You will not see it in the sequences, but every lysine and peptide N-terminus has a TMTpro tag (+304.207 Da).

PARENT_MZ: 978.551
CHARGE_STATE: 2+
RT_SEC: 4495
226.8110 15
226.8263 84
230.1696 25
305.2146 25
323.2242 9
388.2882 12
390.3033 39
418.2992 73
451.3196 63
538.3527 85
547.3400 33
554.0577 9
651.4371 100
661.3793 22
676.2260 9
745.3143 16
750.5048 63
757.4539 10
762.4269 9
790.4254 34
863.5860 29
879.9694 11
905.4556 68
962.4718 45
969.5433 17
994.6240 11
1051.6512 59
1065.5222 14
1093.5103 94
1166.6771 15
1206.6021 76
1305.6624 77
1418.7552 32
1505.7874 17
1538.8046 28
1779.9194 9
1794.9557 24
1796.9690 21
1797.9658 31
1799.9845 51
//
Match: IENEN[Deamidated]GMIVLSK, probability 99%
Mods: deamidation on N5; Molecular formula: C73[13C]14H148N16[15N]4O27S; Calculated mass: 1955.0895 Da; Matched intensity: 77%; Bond coverage: 11 of 11; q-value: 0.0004; Protein: Small ribosomal subunit protein bS1 (rpsA, Q6MP05); Location: 109-120; Species: Bdellovibrio bacteriovorus; Observed mass: 1955.087 Da
Peak annotations: {"451.32": "y1", "538.35": "y2", "651.44": "y3", "750.50": "y4", "863.59": "y5", "994.62": "y6", "1051.65": "y7", "1166.68": "y8", "1538.80": "y11", "418.30": "b1", "547.34": "b2", "661.38": "b3", "790.43": "b4", "905.46": "b5", "962.47": "b6", "1093.51": "b7", "1206.60": "b8", "1305.66": "b9", "1418.76": "b10", "1505.79": "b11", "390.30": "a1", "762.43": "a4", "1065.52": "a7", "969.54": "p-H2O^2+", "305.21": "tag ion"}

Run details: Enzyme: trypsin. Analysis was carried out on Orbitrap Fusion Lumos.